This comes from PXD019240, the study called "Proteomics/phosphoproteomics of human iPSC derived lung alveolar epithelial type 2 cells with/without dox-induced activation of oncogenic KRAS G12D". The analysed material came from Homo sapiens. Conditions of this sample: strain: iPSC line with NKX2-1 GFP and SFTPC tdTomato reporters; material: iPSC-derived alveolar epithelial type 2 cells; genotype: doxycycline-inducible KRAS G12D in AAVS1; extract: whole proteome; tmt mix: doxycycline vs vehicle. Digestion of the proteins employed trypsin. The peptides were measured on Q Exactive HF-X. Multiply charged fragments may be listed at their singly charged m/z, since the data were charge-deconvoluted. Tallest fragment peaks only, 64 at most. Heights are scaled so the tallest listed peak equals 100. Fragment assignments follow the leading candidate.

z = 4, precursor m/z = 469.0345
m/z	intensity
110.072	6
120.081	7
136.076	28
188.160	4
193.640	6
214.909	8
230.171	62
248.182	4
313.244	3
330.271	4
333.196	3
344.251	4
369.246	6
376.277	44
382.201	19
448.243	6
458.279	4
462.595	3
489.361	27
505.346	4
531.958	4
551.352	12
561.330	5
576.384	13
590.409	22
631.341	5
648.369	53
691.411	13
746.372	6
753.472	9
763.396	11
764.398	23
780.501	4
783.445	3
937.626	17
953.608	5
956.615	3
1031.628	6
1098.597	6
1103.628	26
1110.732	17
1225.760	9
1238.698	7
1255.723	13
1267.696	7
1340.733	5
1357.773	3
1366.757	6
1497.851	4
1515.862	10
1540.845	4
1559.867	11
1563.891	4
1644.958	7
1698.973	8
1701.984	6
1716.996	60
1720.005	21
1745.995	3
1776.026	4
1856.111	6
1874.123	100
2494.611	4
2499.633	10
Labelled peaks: 376.277 (y1 +K[TMT6plex]), 489.361 (y2 +L), 590.409 (y3 +T), 753.472 (y4 +Y), 1110.732 (y5 +K[TMT6plex]), 1225.760 (y6 +D), 193.640 (b1(2+) +[TMT6plex]-R), 648.369 (b3 +FD), 763.396 (b4 +D), 382.201 (b4(2+)), 1497.851 (b8), 631.341 (b3-NH3), 746.372 (b4-NH3), 1103.628 (b5-NH3), 1366.757 (b7-H2O), 505.346 (a2), 120.081 (Imm-F), 136.076 (Imm-Y), 230.171 (tag ion)
Potential peptides:
1. [TMT6plex]-RFDDK[TMT6plex]YTLK[TMT6plex], probability 99%
Intensity explained: 44%
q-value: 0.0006
Species: Homo sapiens
Precursor neutral mass: 1872.109 Da